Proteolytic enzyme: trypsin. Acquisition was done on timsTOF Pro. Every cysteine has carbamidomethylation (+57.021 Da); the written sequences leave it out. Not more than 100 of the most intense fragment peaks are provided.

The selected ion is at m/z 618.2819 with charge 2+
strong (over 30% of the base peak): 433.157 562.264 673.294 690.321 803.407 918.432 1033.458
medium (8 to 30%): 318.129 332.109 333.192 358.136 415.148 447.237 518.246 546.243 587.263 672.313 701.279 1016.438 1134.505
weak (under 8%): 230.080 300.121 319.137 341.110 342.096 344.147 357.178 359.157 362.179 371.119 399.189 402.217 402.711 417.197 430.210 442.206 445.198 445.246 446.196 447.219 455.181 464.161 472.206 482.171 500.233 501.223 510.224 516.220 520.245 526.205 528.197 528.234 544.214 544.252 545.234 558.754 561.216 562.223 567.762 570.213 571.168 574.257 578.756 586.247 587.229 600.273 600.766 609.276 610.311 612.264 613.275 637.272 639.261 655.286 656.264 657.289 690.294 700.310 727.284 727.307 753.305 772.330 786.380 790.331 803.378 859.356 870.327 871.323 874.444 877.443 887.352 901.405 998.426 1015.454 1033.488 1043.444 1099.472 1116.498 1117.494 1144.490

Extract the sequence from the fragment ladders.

A neutral mass of 1234.549 Da follows from the precursor at m/z 618.2819 with charge 2+.

With water plus a proton (19.018) as the starting point, the y ladder from the C-terminus reads:
y2 333.192: +314.174 = a gap that fits K + W (order open)
y3 447.237: +114.045 = N
y4 562.264: +115.027 = D
y5 690.321: +128.057 = Q
y6 803.407: +113.086 = L/I
y7 918.432: +115.025 = D
y8 1033.458: +115.026 = D
y9 1134.505: +101.047 = T
Intact peptide (MH+) less the final y ion: 101.05 = T

From a start of one proton (1.007), the b ions read from the N-terminal end:
b? 318.129: +317.122 = a gap that fits M + W (order open)
b? 433.157: +115.028 = D
b? 546.243: +113.086 = L/I

Sequence with mass gaps: TTDDLQDN[gap 314.174]. L stands for leucine or isoleucine, which have the same mass.

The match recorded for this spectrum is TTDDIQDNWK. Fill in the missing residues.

- WK: calculated 314.174, observed 314.174
Whole peptide: calculated 1234.547 Da, measured 1234.549.

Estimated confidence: secure
Annotation:
| m/z | ion |
|---|---|
| 333.19 | y2 |
| 447.24 | y3 |
| 562.26 | y4 |
| 690.32 | y5 |
| 803.41 | y6 |
| 918.43 | y7 |
| 1033.46 | y8 |
| 1134.51 | y9 |
| 567.76 | y9²⁺ |
| 318.13 | b3 |
| 433.16 | b4 |
| 546.24 | b5 |
| 430.21 | y3-NH3 |
| 544.25 | y4-H2O |
| 545.23 | y4-NH3 |
| 672.31 | y5-H2O |
| 673.29 | y5-NH3 |
| 786.38 | y6-NH3 |
| 901.41 | y7-NH3 |
| 1015.45 | y8-H2O |
| 1016.44 | y8-NH3 |
| 1116.50 | y9-H2O |
| 1117.49 | y9-NH3 |
| 558.75 | y9-H2O²⁺ |
| 300.12 | b3-H2O |
| 415.15 | b4-H2O |
| 528.23 | b5-H2O |
| 518.25 | a5 |
| 609.28 | parent-H2O²⁺ |
| 332.11 | int TDD |
| 344.15 | int DDI |
| 357.18 | int DIQ |
| 358.14 | int QDN |
| 472.21 | int DDIQ |
| 544.21 | int QDNW |